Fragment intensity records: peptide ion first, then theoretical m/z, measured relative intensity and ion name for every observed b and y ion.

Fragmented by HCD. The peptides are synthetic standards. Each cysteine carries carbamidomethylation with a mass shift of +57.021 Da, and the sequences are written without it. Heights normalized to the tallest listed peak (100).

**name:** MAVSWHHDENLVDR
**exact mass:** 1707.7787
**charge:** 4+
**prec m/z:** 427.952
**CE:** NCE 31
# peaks
175.119 : 100 = y1
195.111 : 11 = y3++
203.085 : 50 = b2
251.653 : 2 = y4++
290.146 : 94 = y2
302.153 : 13 = b3
365.156 : 2 = b9+++
373.196 : 5 = y6++
389.185 : 3 = b4
389.214 : 98 = y3
469.885 : 2 = y11+++
482.708 : 12 = b8++
499.239 : 3 = y8++
502.298 : 16 = y4
502.908 : 7 = y12+++
526.587 : 4 = y13+++
547.230 : 8 = b9++
567.768 : 8 = y9++
575.265 : 2 = b5
604.251 : 50 = b10++
616.341 : 2 = y5
660.793 : 2 = b11++
660.808 : 2 = y10++
704.324 : 28 = y11++
712.324 : 2 = b6
745.384 : 1 = y6
849.382 : 1 = b7
860.411 : 2 = y7
997.470 : 5 = y8
1093.452 : 1 = b9
1207.495 : 1 = b10
END

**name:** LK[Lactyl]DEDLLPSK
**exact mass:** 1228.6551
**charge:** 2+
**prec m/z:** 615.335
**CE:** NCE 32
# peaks
147.113 : 60 = y1
234.145 : 10 = y2
314.207 : 14 = b2
331.198 : 100 = y3
401.221 : 21 = y7++
429.234 : 16 = b3
444.282 : 11 = y4
557.366 : 5 = y5
558.277 : 3 = b4
673.304 : 8 = b5
786.388 : 11 = b6
801.435 : 6 = y7
916.462 : 30 = y8
1116.578 : 21 = y9
END

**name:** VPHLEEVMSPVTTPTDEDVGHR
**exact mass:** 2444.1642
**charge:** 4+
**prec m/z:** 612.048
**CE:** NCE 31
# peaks
156.593 : 3 = y2++
175.119 : 84 = y1
197.128 : 47 = b2
224.139 : 1 = b4++
234.638 : 11 = y4++
238.117 : 2 = y6+++
288.661 : 3 = b5++
310.142 : 1 = y8+++
312.178 : 19 = y2
334.187 : 12 = b3
342.493 : 1 = y9+++
353.182 : 9 = b6++
369.199 : 42 = y3
402.716 : 2 = b7++
414.186 : 9 = y7++
475.232 : 33 = y13+++
511.752 : 13 = b9++
513.236 : 100 = y9++
560.279 : 6 = b10++
563.760 : 11 = y10++
576.314 : 10 = b5
614.284 : 39 = y11++
660.337 : 6 = b12++
705.357 : 41 = b6
712.337 : 57 = y6
712.344 : 57 = y13++
755.860 : 3 = y14++
759.387 : 2 = b14++
804.425 : 63 = b7
821.380 : 4 = y15++
827.364 : 10 = y7
870.915 : 3 = y16++
928.412 : 10 = y8
931.946 : 3 = b17++
935.466 : 27 = b8
1022.498 : 6 = b9
1025.465 : 70 = y9
1126.512 : 5 = y10
1227.560 : 9 = y11
1319.666 : 2 = b12
1326.628 : 3 = y12
END

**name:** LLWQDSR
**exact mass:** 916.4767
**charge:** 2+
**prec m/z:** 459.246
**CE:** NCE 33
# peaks
175.119 : 11 = y1
227.175 : 9 = b2
262.151 : 58 = y2
346.162 : 3 = y5++
377.178 : 12 = y3
413.255 : 1 = b3
505.237 : 30 = y4
691.316 : 100 = y5
804.400 : 17 = y6
END

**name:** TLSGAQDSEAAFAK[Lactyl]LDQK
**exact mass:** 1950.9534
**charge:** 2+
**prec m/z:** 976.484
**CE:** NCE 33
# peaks
147.113 : 28 = y1
215.139 : 64 = b2
275.171 : 49 = y2
302.171 : 25 = b3
359.193 : 12 = b4
390.198 : 65 = y3
430.230 : 19 = b5
503.282 : 79 = y4
673.315 : 8 = b7
703.398 : 85 = y5
774.436 : 94 = y6
921.504 : 96 = y7
960.427 : 11 = b10
992.541 : 100 = y8
1063.578 : 74 = y9
1192.621 : 39 = y10
1279.653 : 69 = y11
1394.680 : 74 = y12
1522.738 : 27 = y13
1593.776 : 12 = y14
1737.829 : 13 = y16
END

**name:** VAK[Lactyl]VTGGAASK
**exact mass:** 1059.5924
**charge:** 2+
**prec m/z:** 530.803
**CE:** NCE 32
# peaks
147.113 : 6 = y1
171.113 : 27 = b2
234.145 : 13 = y2
286.176 : 1 = b5++
305.182 : 10 = y3
343.198 : 1 = b7++
371.229 : 84 = b3
376.219 : 4 = y4
433.241 : 6 = y5
445.751 : 27 = y9++
470.297 : 5 = b4
481.269 : 10 = y10++
490.262 : 27 = y6
571.345 : 1 = b5
591.310 : 100 = y7
628.366 : 2 = b6
690.378 : 91 = y8
756.425 : 1 = b8
827.462 : 1 = b9
890.494 : 36 = y9
914.494 : 1 = b10
961.531 : 14 = y10
END

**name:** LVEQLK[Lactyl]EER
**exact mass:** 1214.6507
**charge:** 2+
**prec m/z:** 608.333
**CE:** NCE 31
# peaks
175.119 : 33 = y1
213.160 : 49 = b2
304.162 : 23 = y2
342.202 : 4 = b3
373.706 : 7 = y5++
433.204 : 24 = y3
470.261 : 8 = b4
551.791 : 1 = y8++
583.345 : 5 = b5
633.320 : 33 = y4
746.404 : 32 = y5
874.463 : 32 = y6
1003.505 : 100 = y7
1102.574 : 11 = y8
END

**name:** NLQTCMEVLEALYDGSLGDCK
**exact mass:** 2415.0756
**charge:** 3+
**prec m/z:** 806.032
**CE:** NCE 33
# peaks
147.113 : 9 = y1
228.134 : 11 = b2
307.143 : 67 = y2
356.193 : 12 = b3
422.170 : 15 = y3
457.241 : 7 = b4
479.192 : 51 = y4
507.713 : 2 = y9++
592.276 : 22 = y5
617.271 : 7 = b5
679.308 : 14 = y6
736.329 : 67 = y7
748.312 : 8 = b6
851.356 : 69 = y8
877.354 : 31 = b7
976.423 : 42 = b8
1014.420 : 100 = y9
1089.507 : 12 = b9
1127.504 : 30 = y10
1198.541 : 22 = y11
1218.549 : 6 = b10
1289.586 : 9 = b11
1327.583 : 12 = y12
1440.667 : 5 = y13
END